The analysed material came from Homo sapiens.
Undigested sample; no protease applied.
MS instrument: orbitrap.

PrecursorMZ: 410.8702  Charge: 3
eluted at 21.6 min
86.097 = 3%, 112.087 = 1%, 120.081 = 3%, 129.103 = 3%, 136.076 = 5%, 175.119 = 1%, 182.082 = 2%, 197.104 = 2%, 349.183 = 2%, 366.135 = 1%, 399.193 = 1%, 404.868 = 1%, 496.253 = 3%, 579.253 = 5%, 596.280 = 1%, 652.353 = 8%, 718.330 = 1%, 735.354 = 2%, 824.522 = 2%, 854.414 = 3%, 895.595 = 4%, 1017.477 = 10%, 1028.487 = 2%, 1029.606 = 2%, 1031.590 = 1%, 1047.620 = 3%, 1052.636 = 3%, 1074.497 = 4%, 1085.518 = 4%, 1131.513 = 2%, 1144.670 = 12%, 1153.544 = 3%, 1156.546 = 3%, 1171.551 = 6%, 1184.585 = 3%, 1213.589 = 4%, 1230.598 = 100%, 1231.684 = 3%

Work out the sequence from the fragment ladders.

Precursor (3+) at m/z 410.8702: neutral mass 1229.589 Da.

y ladder, starting at 19.018 for water plus a proton, read from the C-terminus:
y1 175.119: +156.101 = R
y3 349.183: +174.064 = tentatively A + C, or S + S, order unknown
y4 496.253: +147.070 = F
y5 652.353: +156.100 = R
y7 854.414: +202.061 = tentatively A + M, or C + V, or D + S, order unknown
y8 1017.477: +163.063 = Y
From the final y ion to the full peptide (MH+): 213.12 = tentatively G + R, or N + V, order unknown

b series, read from the N-terminus, beginning at a proton (1.007):
b? 579.253: +578.246 = an unresolved gap
b? 735.354: +156.101 = R

Result: {213.12}Y{202.061}RF{174.064}R, incomplete where a mass is shown.

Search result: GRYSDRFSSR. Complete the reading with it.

213.12 = GR (calculated 213.123)
202.061 = SD (calculated 202.059)
174.064 = SS (calculated 174.064)
The whole peptide comes to 1229.590 Da, against 1229.589 measured.

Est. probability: 0.99
Assignments:
| m/z | ion |
|---|---|
| 175.119 | y1 |
| 349.183 | y3 |
| 496.253 | y4 |
| 652.353 | y5 |
| 854.414 | y7 |
| 1017.477 | y8 |
| 579.253 | b5 |
| 735.354 | b6 |
| 1156.546 | y9-NH3 |
| 197.104 | b2-NH3 |
| 718.330 | b6-NH3 |
| 404.868 | parent-H2O^3 |
| 1230.598 | parent |
| 112.087 | R-NH3 immonium |
| 120.081 | F immonium |
| 136.076 | Y immonium |